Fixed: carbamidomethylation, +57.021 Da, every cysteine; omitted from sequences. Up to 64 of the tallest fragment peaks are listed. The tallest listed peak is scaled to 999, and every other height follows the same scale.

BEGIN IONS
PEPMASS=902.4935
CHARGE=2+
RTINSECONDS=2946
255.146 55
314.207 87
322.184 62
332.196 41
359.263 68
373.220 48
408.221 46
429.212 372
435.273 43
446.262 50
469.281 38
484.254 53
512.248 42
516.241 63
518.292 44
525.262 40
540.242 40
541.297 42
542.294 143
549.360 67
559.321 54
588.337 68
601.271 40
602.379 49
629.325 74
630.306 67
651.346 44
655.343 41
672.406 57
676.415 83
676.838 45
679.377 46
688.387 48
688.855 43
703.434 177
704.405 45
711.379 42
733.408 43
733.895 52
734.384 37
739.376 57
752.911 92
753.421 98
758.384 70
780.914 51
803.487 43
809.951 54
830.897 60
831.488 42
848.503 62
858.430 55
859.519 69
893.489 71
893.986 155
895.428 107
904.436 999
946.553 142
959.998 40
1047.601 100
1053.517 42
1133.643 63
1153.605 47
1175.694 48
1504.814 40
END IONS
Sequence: WLELSQTSGVTGSVLVK, probability 99%
Modified residues: none | Elemental formula: C81H134N20O26 | Matched intensity: 35% | Precursor neutral mass: 1802.972 Da | Order not shown by the fragments: W1-L2, G9-V10, G12-V14, L15-K17
Marked peaks: 359.263 [y3], 602.379 [y6], 703.434 [y7], 859.519 [y9], 946.553 [y10], 1047.601 [y11], 588.337 [y12++], 688.387 [y14++], 1504.814 [y15], 752.911 [y15++], 429.212 [b3], 542.294 [b4], 629.325 [b5], 858.430 [b7], 679.377 [y14-H2O++], 739.376 [b6-H2O], 893.489 [parent-H2O++], 893.986 [parent-NH3++]

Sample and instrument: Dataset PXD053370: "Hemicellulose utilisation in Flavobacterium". Sample organism: Flavobacterium sp. F52. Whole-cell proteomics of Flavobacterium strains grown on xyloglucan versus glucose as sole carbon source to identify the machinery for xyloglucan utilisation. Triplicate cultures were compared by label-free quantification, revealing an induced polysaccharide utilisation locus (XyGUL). Sample conditions: strain: DSM2064 (UW101); material: whole cells; medium: minimal A medium with xyloglucan. Proteins were subjected to digestion with trypsin. Spectra from Orbitrap Fusion.